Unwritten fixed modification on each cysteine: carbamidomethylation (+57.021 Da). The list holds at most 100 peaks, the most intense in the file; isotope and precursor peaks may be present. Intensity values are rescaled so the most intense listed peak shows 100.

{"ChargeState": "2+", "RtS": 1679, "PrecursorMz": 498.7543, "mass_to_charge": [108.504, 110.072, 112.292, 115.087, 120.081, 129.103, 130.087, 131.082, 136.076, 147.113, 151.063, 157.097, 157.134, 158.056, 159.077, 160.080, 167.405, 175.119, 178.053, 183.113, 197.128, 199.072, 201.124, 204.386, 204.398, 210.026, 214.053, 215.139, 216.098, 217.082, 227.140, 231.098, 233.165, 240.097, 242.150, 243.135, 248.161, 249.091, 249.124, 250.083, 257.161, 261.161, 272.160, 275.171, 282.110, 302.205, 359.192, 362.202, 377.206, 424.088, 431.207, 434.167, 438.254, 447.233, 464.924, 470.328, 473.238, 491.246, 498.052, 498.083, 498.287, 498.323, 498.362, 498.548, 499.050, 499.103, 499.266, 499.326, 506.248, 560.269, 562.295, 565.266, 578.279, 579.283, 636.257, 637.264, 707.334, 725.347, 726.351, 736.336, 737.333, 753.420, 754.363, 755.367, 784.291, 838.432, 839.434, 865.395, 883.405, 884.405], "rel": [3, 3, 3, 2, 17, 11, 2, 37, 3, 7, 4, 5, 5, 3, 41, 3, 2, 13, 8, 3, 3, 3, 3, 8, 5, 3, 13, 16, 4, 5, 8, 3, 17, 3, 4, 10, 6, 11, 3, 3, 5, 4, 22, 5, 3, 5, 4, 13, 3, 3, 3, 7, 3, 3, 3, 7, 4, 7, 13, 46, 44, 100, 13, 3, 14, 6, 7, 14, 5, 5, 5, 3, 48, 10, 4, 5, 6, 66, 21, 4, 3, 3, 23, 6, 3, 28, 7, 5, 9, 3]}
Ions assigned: 147.113 y1 +K; 275.171 y2 +Q; 362.202 y3 +S; 491.246 y4 +E; 578.279 y5 +S; 725.347 y6 +F; 838.432 y7 +L; 159.077 b2 +SA; 272.160 b3 +L; 129.103 y1-18; 130.087 y1-17; 257.161 y2-18; 473.238 y4-18; 560.269 y5-18; 707.334 y6-18; 131.082 a2; 199.072 internal SE-18; 216.098 internal SQ; 217.082 internal SE; 233.165 internal LF-28; 261.161 internal LF; 120.081 Imm-F; 160.080 b2 isotope; 579.283 y5 isotope; 726.351 y6 isotope; 839.434 y7 isotope
Leading candidate: SALFSESQK [very strong, 99%]
Calculated monoisotopic mass: 995.4924 Da | Intensity explained: 42% | Cleavages seen: 7 of 8 | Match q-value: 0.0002 | Protein: Chromosome alignment-maintaining phosphoprotein 1 (CHAMP1, Q96JM3)

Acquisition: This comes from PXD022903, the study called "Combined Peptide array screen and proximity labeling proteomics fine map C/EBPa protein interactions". Taxonomy: Homo sapiens. Experimental condition: strain: NB4; material: cells; extract: neutravidin pulldown of biotinylated proteins; method: BioID, label-free DDA, Q Exactive HF-X. enzyme=trypsin. The spectra were recorded with HCD fragmentation.